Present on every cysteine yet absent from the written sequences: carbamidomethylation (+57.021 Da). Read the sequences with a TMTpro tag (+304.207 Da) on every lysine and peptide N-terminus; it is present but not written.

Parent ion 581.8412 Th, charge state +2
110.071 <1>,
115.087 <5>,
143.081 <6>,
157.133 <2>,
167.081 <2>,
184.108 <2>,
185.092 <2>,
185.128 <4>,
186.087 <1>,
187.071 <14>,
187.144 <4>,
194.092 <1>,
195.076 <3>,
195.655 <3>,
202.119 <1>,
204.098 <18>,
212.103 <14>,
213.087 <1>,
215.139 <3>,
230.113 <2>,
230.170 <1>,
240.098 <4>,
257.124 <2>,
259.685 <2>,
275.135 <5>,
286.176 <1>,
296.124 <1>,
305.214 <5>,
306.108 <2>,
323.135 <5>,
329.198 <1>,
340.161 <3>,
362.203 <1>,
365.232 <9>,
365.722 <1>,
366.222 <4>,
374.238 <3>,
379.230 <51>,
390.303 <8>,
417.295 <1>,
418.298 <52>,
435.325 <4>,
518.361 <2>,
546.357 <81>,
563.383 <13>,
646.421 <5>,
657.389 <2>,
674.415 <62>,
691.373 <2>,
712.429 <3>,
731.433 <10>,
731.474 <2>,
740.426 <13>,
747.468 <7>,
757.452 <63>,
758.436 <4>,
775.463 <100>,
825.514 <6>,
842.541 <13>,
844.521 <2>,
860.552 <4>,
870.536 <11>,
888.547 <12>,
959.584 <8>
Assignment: IQQTIAAN
Match confidence: 0.98
Molecular formula: C44[13C]7H88N12[15N]2O16
Calculated monoisotopic mass: 1161.6678 Da
Matched intensity: 75%
Cleavages seen: 6 of 7
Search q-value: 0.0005
Source protein: Trypsin (P00761)
Residues: 224-231
Organism: Sus scrofa
Order taken from the database: A7-N8
Matched peaks: internal AA-CO (115.087), internal AA (143.081), internal IA-CO (157.133), internal IA (185.128), y2-H2O (186.087), y2-NH3 (187.071), internal TI-CO (187.144), internal QT-CO (202.119), y2 (204.098), internal QT-H2O (212.103), internal TI (215.139), internal QT (230.113), y3-H2O (257.124), y3 (275.135), internal TIA (286.176), whole tag (305.214), a1 (390.303), b1 (418.298), a2 (518.361), b2 (546.357), a3 (646.421), b3-NH3 (657.389), b3 (674.415), a4 (747.468), b4-H2O (757.452), b4-NH3 (758.436), b4 (775.463), a5 (860.552), b5-H2O (870.536), b5 (888.547), b6 (959.584)

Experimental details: The biological material was derived from Rattus norvegicus. For digestion, trypsin was used. The peptides were measured on Q Exactive HF.